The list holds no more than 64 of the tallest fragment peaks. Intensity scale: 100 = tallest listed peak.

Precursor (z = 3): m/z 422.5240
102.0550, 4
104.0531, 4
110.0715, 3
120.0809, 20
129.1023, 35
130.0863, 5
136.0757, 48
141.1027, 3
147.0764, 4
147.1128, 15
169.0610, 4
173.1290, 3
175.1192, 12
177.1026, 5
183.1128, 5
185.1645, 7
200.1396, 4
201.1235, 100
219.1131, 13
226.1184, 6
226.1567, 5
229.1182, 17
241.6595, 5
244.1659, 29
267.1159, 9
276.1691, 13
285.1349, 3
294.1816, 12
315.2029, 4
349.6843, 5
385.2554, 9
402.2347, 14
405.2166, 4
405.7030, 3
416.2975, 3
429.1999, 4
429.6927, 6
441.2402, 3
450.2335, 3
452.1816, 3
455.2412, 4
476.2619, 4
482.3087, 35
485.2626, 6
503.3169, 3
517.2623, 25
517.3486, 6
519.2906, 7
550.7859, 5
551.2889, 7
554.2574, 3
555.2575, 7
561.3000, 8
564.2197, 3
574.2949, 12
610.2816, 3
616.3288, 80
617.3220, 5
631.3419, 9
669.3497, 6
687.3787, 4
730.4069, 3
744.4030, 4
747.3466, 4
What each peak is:
y1 +K	147.1128
y2 +F	294.1816
y5 +NSD	610.2816
y6 +H	747.3466
y1-H2O	129.1023
y1-NH3	130.0863
y2-H2O	276.1691
y7-H2O(2+)	429.1999
y7-NH3(2+)	429.6927
b2-H2O	169.0610
a1	102.0550
immonium H	110.0715
immonium F	120.0809
Possible peptides:
#1 EGGFQHNSDFK: 90%
Modified residues: none
Explained intensity: 18%
Source protein: Gliding motility-associated lipoprotein GldJ (Celly_2068, F0REB5)
Position in protein: 43-53
Taxon: Cellulophaga lytica
Precursor neutral mass: 1264.550 Da
Order not shown by the fragments: E1-Q5, N7-D9
Further peaks fit a co-eluting peptide: DIVDSAPK (2+), giving b2 229.1182, y2 244.1659, y3 315.2029, y4 402.2347, y5 517.2623, y6 616.3288

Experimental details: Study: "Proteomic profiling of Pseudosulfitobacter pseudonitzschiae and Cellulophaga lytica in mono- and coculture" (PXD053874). Species in the dataset: Cellulophaga lytica and Pseudosulfitobacter pseudonitzschiae. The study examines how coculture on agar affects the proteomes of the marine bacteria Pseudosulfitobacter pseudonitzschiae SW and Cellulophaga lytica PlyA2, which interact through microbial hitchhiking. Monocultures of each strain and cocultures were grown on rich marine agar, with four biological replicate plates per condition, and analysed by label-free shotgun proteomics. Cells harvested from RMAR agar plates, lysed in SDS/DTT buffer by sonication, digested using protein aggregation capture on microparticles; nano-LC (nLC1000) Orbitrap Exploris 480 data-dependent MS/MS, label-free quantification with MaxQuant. The sample: material: cells from agar colonies; medium: RMAR agar (1.2% agar). Digestion protease: trypsin. Instrument: Orbitrap Exploris 480; fragmentation: HCD.